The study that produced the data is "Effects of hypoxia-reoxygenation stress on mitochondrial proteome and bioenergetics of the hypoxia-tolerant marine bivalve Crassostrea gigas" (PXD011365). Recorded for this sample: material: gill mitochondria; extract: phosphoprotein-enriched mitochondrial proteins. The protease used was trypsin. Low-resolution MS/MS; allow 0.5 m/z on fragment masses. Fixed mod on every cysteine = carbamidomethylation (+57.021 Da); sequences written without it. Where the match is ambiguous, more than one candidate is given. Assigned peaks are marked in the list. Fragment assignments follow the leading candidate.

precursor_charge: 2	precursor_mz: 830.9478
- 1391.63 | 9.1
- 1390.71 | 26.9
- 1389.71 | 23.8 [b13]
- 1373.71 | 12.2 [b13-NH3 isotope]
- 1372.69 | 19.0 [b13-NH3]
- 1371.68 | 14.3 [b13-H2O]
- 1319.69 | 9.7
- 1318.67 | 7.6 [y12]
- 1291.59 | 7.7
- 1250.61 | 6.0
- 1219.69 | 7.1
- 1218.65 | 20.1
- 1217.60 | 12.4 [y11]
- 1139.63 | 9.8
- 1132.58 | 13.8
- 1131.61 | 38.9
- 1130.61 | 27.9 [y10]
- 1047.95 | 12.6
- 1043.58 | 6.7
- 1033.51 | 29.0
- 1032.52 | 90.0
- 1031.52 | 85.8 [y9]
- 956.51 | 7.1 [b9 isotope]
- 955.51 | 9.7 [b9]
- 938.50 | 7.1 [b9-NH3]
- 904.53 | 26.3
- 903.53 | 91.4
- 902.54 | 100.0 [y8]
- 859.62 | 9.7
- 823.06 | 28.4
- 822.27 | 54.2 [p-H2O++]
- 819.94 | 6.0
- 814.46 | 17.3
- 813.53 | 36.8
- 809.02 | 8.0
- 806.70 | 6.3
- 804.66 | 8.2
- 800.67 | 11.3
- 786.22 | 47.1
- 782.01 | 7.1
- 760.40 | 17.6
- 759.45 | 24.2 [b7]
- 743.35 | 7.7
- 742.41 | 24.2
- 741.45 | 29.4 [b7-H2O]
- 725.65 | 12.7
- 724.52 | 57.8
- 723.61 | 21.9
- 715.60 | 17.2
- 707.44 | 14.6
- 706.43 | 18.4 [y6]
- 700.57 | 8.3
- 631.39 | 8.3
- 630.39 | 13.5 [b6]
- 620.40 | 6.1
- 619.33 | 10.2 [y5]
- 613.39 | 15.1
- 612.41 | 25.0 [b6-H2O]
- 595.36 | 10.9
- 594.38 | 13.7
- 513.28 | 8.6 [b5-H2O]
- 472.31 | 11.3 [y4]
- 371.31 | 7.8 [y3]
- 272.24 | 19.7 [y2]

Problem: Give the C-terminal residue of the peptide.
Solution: Arginine, symbol R.

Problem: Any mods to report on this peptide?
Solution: Modifications to report: none.

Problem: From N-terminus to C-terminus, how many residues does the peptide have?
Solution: It has 15 residues.

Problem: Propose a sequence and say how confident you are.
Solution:
1) LTQTSVEPVSFTVPR (0.99)

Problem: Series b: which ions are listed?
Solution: b6, b7, b9 and b13.

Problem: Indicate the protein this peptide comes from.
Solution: Coronin (A0A8W8L221), residues 852 to 866; it is shared, with other genes numbering 8.

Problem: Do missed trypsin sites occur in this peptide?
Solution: No, none.

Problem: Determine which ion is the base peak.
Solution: The peak at m/z 902.54 belongs to y8, i.e. the last 8 residues (PVSFTVPR), charge 1+.